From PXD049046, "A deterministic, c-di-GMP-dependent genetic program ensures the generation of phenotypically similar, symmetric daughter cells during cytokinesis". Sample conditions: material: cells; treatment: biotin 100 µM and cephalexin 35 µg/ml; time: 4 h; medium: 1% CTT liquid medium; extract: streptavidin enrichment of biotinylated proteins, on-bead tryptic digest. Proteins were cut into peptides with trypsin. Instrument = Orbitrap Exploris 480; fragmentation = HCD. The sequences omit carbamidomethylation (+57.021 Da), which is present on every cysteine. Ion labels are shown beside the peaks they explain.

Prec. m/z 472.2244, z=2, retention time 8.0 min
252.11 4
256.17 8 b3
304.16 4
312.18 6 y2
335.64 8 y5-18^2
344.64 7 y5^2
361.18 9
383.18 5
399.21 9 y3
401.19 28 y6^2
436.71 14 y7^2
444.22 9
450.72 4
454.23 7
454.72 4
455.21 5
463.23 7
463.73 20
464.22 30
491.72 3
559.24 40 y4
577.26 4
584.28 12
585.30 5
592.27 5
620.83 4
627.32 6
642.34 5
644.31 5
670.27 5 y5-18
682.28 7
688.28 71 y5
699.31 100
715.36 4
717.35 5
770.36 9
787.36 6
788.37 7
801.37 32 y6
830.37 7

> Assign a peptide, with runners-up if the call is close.
1. AAIECSHR [0.99]